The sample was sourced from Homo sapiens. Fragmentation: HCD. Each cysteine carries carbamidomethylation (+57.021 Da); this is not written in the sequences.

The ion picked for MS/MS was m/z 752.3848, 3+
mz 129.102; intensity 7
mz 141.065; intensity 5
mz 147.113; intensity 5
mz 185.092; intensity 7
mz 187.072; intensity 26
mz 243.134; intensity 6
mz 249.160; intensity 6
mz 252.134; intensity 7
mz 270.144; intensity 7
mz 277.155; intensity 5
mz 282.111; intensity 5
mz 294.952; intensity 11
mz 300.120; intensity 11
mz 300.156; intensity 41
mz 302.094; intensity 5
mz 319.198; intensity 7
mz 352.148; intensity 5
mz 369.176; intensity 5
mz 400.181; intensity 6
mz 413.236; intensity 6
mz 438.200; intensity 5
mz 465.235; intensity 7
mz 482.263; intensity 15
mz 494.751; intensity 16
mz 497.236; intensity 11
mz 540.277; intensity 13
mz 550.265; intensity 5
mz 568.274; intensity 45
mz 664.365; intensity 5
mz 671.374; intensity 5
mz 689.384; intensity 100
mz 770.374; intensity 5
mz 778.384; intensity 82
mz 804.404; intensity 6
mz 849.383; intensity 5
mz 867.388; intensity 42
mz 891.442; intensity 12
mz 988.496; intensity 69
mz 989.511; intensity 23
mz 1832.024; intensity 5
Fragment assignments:
129.102 → y1-H2O
147.113 → y1
185.092 → internal-PS
187.072 → b2
243.134 → internal-EL
252.134 → internal-PAT-H2O
270.144 → internal-PAT
282.111 → internal-PSD-H2O
300.120 → internal-PSD
300.156 → b3
319.198 → y3
400.181 → internal-PTSN
413.236 → b4
482.263 → b5-H2O
494.751 → y10²⁺
497.236 → internal-PPTSN
568.274 → internal-PPTSNA
671.374 → y7-H2O
689.384 → y7
778.384 → y16²⁺
804.404 → y8
891.442 → y9
988.496 → y10
Top hit: GELLSSLPPTSNAPSDPATTTAK, probability 0.90
Modifications: none | Molecular formula: C96H159N25O37 | Precursor mass error: -0.1 ppm | Backbone bonds with an ion: 10 of 22 | Measured neutral mass: 2254.133 Da | Order not fixed by the main ion series: G1-E2, S5-L7, P8-A13, P17-T20, T21-A22